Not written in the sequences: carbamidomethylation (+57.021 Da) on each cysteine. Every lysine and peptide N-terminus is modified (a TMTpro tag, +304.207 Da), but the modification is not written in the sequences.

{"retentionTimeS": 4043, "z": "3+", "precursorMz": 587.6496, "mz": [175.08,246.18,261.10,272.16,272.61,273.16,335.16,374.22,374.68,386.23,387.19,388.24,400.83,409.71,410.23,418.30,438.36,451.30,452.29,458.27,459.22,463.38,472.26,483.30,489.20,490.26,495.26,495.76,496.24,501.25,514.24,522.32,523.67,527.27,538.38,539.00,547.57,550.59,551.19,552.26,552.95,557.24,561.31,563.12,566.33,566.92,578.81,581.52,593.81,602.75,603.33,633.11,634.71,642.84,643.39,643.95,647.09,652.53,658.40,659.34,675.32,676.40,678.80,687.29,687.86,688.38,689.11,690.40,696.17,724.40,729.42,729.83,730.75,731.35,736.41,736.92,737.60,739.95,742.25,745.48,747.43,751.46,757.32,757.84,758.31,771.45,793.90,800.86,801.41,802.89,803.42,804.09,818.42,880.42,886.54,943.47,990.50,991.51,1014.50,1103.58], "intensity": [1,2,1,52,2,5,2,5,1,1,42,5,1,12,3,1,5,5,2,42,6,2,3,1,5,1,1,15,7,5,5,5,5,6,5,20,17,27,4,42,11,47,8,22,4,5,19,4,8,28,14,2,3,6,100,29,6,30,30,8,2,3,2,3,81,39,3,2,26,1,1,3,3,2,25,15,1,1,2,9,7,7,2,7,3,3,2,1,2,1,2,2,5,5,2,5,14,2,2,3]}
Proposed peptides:
1. LEEAAGDLTVADPR - very high
Modifications: only the fixed ones; Formula: C69[13C]7H126N18[15N]2O27; Share of listed intensity explained: 60%; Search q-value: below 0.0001; Protein match: Malonyl CoA-acyl carrier protein transacylase (KY5_2465, A0A291Q7L2); Location: 201-214; Species: Streptomyces formicae; Stretches of unproven order: L1-E3
What each peak is:
  272.16 y(2)
  387.19 y(3)
  458.27 y(4)
  557.24 y(5)
  658.40 y(6)
  771.45 y(7)
  886.54 y(8)
  943.47 y(9)
  472.26 y(9)²⁺
  1014.50 y(10)
  676.40 b(3)
  747.43 b(4)
  818.42 b(5)
  409.71 b(5)²⁺
  990.50 b(7)
  495.76 b(7)²⁺
  1103.58 b(8)
  552.26 b(8)²⁺
  602.75 b(9)²⁺
  652.53 b(10)²⁺
  687.86 b(11)²⁺
  745.48 b(12)²⁺
  793.90 b(13)²⁺
  593.81 b(9)-H2O²⁺
  643.39 b(10)-H2O²⁺
  736.41 b(12)-H2O²⁺
  388.24 y(3) isotope
  459.22 y(4) isotope
  659.34 y(6) isotope
  991.51 b(7) isotope

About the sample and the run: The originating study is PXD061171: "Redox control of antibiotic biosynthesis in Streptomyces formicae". Origin (species): Streptomyces formicae. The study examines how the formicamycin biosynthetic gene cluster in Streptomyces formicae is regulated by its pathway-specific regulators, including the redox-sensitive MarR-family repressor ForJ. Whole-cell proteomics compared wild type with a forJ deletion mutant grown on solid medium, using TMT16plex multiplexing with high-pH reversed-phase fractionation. Experimental condition: material: whole-cell biomass; medium: SFM agar; time: 5 days growth. Digestion of the proteins employed trypsin. Instrument = Orbitrap Eclipse; fragmentation = CID. Fragment m/z values are accurate only to about 0.5.